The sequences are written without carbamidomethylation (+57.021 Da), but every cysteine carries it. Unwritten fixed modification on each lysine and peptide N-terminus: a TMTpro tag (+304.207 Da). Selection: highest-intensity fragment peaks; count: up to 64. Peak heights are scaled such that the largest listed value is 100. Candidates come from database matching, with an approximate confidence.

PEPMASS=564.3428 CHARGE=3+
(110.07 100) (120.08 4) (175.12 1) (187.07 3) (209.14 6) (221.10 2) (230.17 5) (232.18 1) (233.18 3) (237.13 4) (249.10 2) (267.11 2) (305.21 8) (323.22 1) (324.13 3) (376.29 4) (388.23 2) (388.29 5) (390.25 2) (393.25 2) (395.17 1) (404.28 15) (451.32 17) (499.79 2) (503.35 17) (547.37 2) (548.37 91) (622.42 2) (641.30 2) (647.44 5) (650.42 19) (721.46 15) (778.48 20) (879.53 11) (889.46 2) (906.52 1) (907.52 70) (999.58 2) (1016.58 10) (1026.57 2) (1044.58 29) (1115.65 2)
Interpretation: VVFAGEHVPK
Reliability: almost certain, 99%
Modifications: only the fixed ones; Formula: C67[13C]14H129N15[15N]4O19; Monoisotopic mass: 1690.0063 Da; Explained intensity: 93%; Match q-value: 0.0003; Source protein: Filamin-B isoform X1 (FLNB, A0A9F2NB81); Protein positions: 430-439; Taxon: Python bivittatus; Observed mass: 1690.007 Da; Order not fixed by the main ion series: none
Fragment assignments: {"110.07": "H immonium", "120.08": "F immonium", "187.07": "int GE", "209.14": "int HV-CO", "237.13": "int HV", "249.10": "int EH-H2O", "267.11": "int EH", "305.21": "cleaved tag", "324.13": "int GEH", "376.29": "a1", "395.17": "int AGEH", "404.28": "b1", "451.32": "y1", "503.35": "b2", "548.37": "y2", "622.42": "a3", "647.44": "y3", "650.42": "b3", "721.46": "b4", "778.48": "b5", "879.53": "a6", "907.52": "b6", "1016.58": "a7", "1026.57": "b7-H2O", "1044.58": "b7"}

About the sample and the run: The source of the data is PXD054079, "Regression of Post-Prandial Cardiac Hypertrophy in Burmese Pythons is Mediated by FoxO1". The sample was sourced from Python bivittatus. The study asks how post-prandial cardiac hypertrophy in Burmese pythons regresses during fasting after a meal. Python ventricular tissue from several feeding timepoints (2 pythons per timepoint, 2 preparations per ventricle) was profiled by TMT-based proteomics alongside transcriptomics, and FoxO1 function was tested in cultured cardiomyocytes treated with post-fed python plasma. The digesting enzyme was trypsin. Instrument for these spectra: Q Exactive HF-X. Multiply charged fragments may be listed at their singly charged m/z, since the data were charge-deconvoluted.